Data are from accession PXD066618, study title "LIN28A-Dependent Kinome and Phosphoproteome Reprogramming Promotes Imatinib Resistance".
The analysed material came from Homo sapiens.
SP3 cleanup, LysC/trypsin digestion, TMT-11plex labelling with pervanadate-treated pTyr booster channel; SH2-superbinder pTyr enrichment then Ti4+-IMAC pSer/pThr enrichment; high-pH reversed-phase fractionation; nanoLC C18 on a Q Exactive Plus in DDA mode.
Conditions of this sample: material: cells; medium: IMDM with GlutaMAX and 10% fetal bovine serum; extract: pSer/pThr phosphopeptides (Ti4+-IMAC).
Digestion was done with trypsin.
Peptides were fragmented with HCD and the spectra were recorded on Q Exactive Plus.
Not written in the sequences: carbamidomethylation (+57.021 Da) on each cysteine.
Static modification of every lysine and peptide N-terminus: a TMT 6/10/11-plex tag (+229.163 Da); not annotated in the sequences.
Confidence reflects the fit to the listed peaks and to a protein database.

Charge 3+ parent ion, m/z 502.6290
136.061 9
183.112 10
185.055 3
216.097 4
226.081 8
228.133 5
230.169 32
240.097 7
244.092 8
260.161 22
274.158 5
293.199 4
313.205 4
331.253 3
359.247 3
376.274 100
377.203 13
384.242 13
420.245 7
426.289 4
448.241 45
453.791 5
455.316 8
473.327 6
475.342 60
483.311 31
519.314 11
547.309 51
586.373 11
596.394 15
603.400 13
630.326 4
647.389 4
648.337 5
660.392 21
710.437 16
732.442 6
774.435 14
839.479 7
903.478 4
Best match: M(+15.99)AVLNEQVK (99%)
Formula: C60[13C]8H118N14[15N]2O19S; Calculated monoisotopic mass: 1504.8689 Da; Precursor error: -2.5 ppm; Bonds covered: 8 of 8; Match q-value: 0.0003; Protein's organism: Homo sapiens
Marked peaks: int. NE-CO 216.10, int. NE-H2O 226.08, int. LN 228.13, whole tag 230.17, int. NE 244.09, y1-NH3 359.25, y1 376.27, b1 377.20, b2-CH4SO 384.24, a2 420.25, b2 448.24, y2 475.34, b3-CH4SO 483.31, a3 519.31, b3 547.31, y3-NH3 586.37, b4-CH4SO 596.39, y3 603.40, b4 660.39, b5-CH4SO 710.44, y4 732.44, b5 774.44, b6-CH4SO 839.48, b6 903.48